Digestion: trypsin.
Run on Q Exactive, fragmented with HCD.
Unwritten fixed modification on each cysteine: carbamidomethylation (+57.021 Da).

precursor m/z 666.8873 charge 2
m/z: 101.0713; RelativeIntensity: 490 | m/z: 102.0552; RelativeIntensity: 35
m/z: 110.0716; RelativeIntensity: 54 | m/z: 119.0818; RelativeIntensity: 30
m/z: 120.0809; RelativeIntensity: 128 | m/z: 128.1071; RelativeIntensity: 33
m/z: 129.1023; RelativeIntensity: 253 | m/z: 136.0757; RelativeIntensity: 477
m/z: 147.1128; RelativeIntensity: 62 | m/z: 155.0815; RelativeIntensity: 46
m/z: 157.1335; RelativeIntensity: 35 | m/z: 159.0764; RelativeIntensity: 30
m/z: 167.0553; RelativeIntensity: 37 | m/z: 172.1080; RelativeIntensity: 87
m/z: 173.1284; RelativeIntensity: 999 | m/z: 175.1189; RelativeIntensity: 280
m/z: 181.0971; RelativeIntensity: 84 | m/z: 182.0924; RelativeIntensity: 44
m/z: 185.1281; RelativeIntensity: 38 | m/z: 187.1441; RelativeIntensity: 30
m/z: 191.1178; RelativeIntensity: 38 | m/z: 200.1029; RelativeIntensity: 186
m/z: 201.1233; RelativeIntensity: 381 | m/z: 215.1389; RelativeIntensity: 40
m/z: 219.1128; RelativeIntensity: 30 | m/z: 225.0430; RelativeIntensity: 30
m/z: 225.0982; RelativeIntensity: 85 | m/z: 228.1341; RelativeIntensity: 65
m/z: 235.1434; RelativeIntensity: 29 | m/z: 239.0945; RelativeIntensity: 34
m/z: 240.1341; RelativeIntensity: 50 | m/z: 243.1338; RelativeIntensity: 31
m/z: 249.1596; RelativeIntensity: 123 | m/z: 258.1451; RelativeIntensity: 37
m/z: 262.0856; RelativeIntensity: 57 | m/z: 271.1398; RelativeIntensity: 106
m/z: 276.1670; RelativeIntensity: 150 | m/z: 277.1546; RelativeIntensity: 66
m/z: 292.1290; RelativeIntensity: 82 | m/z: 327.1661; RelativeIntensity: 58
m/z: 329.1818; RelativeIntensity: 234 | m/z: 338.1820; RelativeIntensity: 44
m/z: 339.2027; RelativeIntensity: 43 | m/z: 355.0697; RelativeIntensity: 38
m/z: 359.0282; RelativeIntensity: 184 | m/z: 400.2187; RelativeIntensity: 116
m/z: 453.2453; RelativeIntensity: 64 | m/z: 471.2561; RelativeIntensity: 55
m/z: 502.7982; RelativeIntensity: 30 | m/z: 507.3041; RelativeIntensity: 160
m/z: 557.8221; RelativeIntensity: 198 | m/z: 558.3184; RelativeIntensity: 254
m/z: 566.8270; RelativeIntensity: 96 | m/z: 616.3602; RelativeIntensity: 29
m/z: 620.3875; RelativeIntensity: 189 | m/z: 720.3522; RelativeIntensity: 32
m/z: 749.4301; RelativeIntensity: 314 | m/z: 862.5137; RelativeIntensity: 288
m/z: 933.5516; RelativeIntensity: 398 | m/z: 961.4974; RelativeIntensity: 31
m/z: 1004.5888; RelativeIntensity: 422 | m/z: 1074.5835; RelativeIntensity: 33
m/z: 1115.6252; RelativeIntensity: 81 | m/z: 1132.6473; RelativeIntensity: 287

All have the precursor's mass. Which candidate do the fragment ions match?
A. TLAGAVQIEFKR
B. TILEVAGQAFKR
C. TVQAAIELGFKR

C, i.e. TVQAAIELGFKR. Matched ions (b and y): 3 for A, 3 for B and 15 for C.

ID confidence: very high, 99%
Fragment matches:
m/z 101.0713: Imm-Q
m/z 102.0552: Imm-E
m/z 120.0809: Imm-F
m/z 157.1335: int. AI-CO
m/z 172.1080: int. QA-CO
m/z 173.1284: a2
m/z 175.1189: y1
m/z 185.1281: int. AI
m/z 200.1029: int. QA
m/z 201.1233: b2
m/z 215.1389: int. IE-CO
m/z 228.1341: int. VQ
m/z 243.1338: int. IE
m/z 271.1398: int. QAA
m/z 329.1818: b3
m/z 400.2187: b4
m/z 453.2453: b5-H2O
m/z 471.2561: b5
m/z 502.7982: y9 2+
m/z 507.3041: y4
m/z 557.8221: y10-H2O 2+
m/z 558.3184: y10-NH3 2+
m/z 566.8270: y10 2+
m/z 616.3602: y11 2+
m/z 620.3875: y5
m/z 749.4301: y6
m/z 862.5137: y7
m/z 933.5516: y8
m/z 1004.5888: y9
m/z 1115.6252: y10-NH3
m/z 1132.6473: y10